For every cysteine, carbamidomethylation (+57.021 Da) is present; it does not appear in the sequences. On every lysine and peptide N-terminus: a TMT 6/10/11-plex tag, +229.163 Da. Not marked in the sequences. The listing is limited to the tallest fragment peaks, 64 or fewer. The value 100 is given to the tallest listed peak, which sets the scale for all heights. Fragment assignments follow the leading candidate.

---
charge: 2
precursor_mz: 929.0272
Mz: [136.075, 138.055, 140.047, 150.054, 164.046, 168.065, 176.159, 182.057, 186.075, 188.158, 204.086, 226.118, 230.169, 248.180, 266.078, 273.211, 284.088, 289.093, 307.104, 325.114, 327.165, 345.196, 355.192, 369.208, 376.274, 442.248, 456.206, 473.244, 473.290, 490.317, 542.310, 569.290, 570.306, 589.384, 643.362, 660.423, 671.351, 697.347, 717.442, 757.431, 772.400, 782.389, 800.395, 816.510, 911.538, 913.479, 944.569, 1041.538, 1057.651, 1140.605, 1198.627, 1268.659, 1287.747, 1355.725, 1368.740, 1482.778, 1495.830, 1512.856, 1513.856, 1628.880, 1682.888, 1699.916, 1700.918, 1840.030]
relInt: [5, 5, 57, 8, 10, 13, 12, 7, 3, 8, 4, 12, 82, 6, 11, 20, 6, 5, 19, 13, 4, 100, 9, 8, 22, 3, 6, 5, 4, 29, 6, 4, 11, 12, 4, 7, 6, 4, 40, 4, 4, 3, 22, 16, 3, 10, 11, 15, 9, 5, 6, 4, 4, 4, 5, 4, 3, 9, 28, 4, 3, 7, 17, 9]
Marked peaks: 376.27 is y1 +K; 490.32 is y2 +N; 589.38 is y3 +V; 660.42 is y4 +A; 717.44 is y5 +G; 816.51 is y6 +V; 944.57 is y7 +Q; 1057.65 is y8 +L; 1287.75 is y10 +TE; 1512.86 is y12 +PQ; 345.20 is b1 +D; 442.25 is b2 +P; 570.31 is b3 +Q; 671.35 is b4 +T; 800.40 is b5 +E; 913.48 is b6 +L; 1041.54 is b7 +Q; 1140.61 is b8 +V; 1268.66 is b10 +GA; 473.29 is y2-NH3; 1495.83 is y12-NH3; 782.39 is b5-H2O; 542.31 is a3; 643.36 is a4; 772.40 is a5; 226.12 is internal PQ; 327.17 is internal PQT; 456.21 is internal PQTE; 569.29 is internal PQTEL; 697.35 is internal PQTELQ; 230.17 is intact tag
Leading candidate: DPQTELQVGAVNK
Probability correct: 0.99
Elemental formula: C75[13C]8H139N19[15N]2O26 | Precursor mass error: -0.6 ppm | Matched intensity: 59% | Source protein: Large ribosomal subunit protein uL3m (NEMVEDRAFT_v1g128033, A7SQV4) | Position in protein: 54-66 | Taxon: Nematostella vectensis | Measured neutral mass: 1856.040 Da | Order taken from the database: none

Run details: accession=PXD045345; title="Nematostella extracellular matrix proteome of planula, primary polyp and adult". Biological source: Nematostella vectensis. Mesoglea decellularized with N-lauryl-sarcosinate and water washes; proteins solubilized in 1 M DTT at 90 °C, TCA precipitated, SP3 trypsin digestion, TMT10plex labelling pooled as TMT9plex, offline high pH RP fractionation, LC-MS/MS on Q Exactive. Protease: trypsin. Instrument of acquisition: Q Exactive.